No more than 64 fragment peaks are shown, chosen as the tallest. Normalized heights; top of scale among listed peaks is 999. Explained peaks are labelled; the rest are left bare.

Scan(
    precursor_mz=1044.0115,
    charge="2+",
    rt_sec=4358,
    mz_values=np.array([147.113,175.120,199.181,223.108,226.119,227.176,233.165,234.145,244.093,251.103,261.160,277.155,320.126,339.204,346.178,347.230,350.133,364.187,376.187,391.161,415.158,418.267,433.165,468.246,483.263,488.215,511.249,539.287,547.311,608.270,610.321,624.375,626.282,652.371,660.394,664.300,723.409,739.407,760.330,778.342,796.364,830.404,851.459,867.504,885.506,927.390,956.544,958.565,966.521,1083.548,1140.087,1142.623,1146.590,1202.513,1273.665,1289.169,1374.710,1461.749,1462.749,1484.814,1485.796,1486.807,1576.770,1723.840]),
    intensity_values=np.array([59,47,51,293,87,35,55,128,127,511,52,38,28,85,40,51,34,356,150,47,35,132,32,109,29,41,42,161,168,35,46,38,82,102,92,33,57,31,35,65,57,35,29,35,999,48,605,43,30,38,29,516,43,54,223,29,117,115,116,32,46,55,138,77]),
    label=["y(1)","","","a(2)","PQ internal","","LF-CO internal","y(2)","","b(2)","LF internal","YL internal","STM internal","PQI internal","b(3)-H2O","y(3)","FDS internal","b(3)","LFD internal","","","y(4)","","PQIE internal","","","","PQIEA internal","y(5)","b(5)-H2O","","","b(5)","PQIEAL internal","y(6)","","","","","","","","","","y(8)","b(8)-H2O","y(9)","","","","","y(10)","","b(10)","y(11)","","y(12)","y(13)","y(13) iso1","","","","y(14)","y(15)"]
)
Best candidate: SYLFDSTMWAPQIEALSK [very strong, 99%]
Formula: C96H143N21O29S
Calculated mass: 2086.0081 Da
Error: +0.2 ppm
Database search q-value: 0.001
Organism: Photorhabdus laumondii
Stretches of unproven order: S1-Y2, P11-Q12

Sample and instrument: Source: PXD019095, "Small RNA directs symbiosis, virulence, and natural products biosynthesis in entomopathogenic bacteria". Derived from Photorhabdus laumondii. Protein cleavage by trypsin. Mass spectrometer: Q Exactive.